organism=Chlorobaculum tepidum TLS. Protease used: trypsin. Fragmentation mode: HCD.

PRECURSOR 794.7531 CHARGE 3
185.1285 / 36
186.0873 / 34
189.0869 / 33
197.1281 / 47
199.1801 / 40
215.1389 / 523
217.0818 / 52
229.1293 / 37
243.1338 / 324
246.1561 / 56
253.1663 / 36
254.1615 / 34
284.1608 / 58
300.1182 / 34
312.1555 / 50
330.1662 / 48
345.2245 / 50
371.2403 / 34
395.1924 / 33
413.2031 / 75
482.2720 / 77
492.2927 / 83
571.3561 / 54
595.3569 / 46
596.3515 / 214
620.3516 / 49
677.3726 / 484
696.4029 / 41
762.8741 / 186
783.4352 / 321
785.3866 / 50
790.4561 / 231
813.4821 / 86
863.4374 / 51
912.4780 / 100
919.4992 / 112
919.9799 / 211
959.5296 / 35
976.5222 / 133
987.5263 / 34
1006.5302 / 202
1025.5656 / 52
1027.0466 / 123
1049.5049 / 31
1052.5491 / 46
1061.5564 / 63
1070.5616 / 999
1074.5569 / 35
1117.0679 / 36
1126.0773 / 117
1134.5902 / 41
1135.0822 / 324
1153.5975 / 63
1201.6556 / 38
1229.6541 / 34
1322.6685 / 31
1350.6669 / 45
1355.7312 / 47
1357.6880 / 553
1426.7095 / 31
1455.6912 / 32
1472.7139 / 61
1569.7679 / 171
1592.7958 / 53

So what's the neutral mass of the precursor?
Result 2381.237 Da; calc: (m/z − 1.00728) × 3.

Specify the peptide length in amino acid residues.
Number of residues: 21.

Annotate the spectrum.
int GQ = 186.09, int ST = 189.09, a_2 = 215.14, int ES = 217.08, y_2-NH3 = 229.13, b_2 = 243.13, y_2 = 246.16, int RP = 254.16, b_3-H2O = 312.16, b_3 = 330.17, y_3 = 345.22, b_4-H2O = 413.20, int IRPN[Deamidated] = 482.27, y_4 = 492.29, y_5 = 620.35, y_6 = 677.37, y_14²⁺ = 785.39, y_7 = 790.46, b_7 = 813.48, y_15²⁺ = 863.44, y_8 = 919.50, y_16²⁺ = 919.98, y_17²⁺ = 976.52, y_9 = 1006.53, b_9 = 1025.57, y_18²⁺ = 1027.05, y_19-H2O²⁺ = 1061.56, y_19²⁺ = 1070.56, y_20-H2O²⁺ = 1126.08, y_20²⁺ = 1135.08, y_10 = 1153.60, a_11 = 1201.66, b_11 = 1229.65, y_12 = 1357.69, y_13-NH3 = 1455.69, y_13 = 1472.71, y_14 = 1569.77, b_14 = 1592.80

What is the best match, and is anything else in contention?
IESTIIRPN[Deamidated]GFFSEIGQFVAR
Reliability: 99%
Also possible: none close

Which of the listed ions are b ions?
b2, b3, b7, b9, b11 and b14.

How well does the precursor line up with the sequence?
Referenced to the computed m/z of 794.7533, the error is -0.2 ppm.